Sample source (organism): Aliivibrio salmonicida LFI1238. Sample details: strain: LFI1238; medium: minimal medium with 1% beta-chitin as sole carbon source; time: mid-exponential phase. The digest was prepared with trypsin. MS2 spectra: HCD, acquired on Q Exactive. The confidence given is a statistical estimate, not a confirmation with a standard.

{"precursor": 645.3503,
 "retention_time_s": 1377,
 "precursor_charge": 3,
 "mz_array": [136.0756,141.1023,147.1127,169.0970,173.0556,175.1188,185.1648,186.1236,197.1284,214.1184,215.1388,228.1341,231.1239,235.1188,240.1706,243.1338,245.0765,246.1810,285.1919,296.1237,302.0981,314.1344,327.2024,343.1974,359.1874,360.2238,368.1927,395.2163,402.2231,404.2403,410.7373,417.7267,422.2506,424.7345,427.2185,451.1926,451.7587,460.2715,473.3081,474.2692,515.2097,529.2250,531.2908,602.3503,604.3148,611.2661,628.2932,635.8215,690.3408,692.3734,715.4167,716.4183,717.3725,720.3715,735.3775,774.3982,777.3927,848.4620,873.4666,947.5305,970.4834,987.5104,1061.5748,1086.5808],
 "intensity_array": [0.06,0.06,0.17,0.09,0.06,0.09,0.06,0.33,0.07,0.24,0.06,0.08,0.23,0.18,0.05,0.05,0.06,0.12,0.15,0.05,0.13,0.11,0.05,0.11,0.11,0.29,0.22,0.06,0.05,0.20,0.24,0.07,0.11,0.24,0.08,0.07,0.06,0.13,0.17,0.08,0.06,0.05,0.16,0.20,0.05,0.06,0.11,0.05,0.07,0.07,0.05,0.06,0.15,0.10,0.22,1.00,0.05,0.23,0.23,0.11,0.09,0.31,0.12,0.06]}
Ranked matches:
- (+57.02)-VKHPSEIVNVGDEINVK | 50%
- VK(+57.02)HPSEIVNVGDEINVK | 20%
- something unlisted | 30%
Localization is not certain.
Labelled peaks, taking the likeliest candidate: 147.11 = y1, 246.18 = y2, 360.22 = y3, 473.31 = y4, 602.35 = y5, 717.37 = y6, 774.40 = y7, 873.47 = y8, 987.51 = y9, 1086.58 = y10, 285.19 = b2, 422.25 = b3, 735.38 = b6, 368.19 = b6^2, 848.46 = b7, 424.73 = b7^2, 947.53 = b8, 474.27 = b8^2, 1061.57 = b9, 531.29 = b9^2, 343.20 = y3-NH3, 970.48 = y9-NH3, 404.24 = b3-H2O, 173.06 = int GD, 186.12 = int VN-CO, 214.12 = int VN, 215.14 = int EI-CO, 228.13 = int IN, 235.12 = int HP, 243.13 = int EI, 245.08 = int DE, 296.12 = int PSE-H2O, 302.10 = int GDE, 314.13 = int PSE, 327.20 = int IVN, 427.22 = int PSEI, 451.19 = int HPSE